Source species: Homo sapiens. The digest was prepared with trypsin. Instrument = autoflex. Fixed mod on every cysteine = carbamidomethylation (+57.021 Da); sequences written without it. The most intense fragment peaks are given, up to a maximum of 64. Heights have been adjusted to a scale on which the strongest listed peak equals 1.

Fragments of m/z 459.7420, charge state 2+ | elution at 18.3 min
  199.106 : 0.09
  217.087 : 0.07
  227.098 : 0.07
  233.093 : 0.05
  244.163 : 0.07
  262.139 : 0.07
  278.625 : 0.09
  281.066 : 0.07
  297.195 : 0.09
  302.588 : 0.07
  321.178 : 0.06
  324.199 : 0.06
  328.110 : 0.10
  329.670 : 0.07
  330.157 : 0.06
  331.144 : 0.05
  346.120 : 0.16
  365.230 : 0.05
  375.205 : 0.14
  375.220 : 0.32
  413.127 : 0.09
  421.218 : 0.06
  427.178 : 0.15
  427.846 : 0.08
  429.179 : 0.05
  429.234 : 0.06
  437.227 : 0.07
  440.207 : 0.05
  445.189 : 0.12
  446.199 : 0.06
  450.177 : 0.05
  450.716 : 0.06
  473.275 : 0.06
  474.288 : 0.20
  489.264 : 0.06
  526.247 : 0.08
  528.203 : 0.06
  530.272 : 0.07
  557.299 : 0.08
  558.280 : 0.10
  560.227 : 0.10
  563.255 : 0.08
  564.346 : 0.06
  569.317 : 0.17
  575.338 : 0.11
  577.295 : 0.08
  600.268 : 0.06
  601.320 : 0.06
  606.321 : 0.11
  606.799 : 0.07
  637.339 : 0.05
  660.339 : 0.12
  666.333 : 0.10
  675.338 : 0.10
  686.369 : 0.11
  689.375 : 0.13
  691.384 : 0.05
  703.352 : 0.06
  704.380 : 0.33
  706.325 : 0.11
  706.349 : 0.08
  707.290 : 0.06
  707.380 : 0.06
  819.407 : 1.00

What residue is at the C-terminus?
Lysine, symbol K.

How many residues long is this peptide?
8 residues.

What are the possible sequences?
VDETVLDK
Posterior probability: 0.99
Other contenders: none

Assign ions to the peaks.
y2	262.139
y3	375.220
b4-H2O	427.178
int TVLD	429.234
b4	445.189
y4	474.288
b5-H2O	526.247
y5	575.338
y6-H2O	686.369
y6	704.380
y7	819.407

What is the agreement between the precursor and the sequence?
Theoretical m/z 459.7426; mass error -1.2 ppm.

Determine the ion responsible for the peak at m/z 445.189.
Ion b4 is the peak at m/z 445.189: the first 4 residues (VDET), charge 1+.

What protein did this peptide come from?
Sulfotransferase 1C2 (SULT1C2, O00338), residues 216 to 223.